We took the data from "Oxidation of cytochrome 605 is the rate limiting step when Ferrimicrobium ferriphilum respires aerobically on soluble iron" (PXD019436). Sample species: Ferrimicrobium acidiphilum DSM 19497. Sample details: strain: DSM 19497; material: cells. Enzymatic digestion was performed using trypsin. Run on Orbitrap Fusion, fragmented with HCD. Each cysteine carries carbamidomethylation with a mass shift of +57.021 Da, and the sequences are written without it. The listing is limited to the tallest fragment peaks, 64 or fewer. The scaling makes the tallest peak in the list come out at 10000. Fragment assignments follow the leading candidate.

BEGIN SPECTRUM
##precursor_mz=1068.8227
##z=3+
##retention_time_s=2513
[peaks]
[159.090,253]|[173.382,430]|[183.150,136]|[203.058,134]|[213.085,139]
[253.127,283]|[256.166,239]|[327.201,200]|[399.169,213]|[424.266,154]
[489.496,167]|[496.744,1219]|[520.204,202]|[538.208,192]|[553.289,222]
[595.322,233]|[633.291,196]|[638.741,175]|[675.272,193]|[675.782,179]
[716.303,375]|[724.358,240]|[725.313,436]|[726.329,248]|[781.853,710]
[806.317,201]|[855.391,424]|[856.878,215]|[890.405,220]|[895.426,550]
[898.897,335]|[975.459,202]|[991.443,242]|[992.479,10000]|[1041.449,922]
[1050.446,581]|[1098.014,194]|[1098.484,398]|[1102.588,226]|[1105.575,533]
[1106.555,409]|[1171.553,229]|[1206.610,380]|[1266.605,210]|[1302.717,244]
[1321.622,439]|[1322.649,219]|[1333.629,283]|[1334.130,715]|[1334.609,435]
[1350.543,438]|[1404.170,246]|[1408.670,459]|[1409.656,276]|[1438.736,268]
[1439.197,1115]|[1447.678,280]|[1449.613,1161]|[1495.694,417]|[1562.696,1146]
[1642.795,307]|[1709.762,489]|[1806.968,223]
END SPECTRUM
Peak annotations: y5 at 595.322 | y6 +E at 724.358 | y8 +GN at 895.426 | y9 +P at 992.479 | y9^2+ at 496.744 | y10 +I at 1105.575 | y10^2+ at 553.289 | y11 +T at 1206.610 | y12 +D at 1321.622 | y13 +S at 1408.670 | y14 +S at 1495.694 | y15 +F at 1642.795 | y21^2+ at 1171.553 | b2 +DP at 213.085 | b3 +W at 399.169 | b5 +FE at 675.272 | b6 +M at 806.317 | b11 at 1350.543 | b11^2+ at 675.782 | b12 +V at 1449.613 | b12^2+ at 725.313 | b13 +I at 1562.696 | b13^2+ at 781.853 | b14 +F at 1709.762 | b14^2+ at 855.391 | b15^2+ +S at 898.897 | b18^2+ +SDT at 1050.446 | y9-NH3 at 975.459 | b12-H2O^2+ at 716.303 | b15-NH3^2+ at 890.405 | b18-H2O^2+ at 1041.449 | b19-NH3^2+ at 1098.484 | immonium W at 159.090
Sequences that fit:
  DPWFEMGDRDTVIFSSDTIPGNESAVYR | firm
PTMs: none; Formula: C141H206N36O48S; Calculated monoisotopic mass: 3203.4506 Da; Mass error: -1.3 ppm; Intensity explained: 74%; Backbone bonds with an ion: 17 of 27; Organism: Ferrimicrobium acidiphilum; Precursor neutral mass: 3203.446 Da; Residues whose order the peaks leave open: D1-P2, F4-E5, D8-T11, G21-N22, S24-R28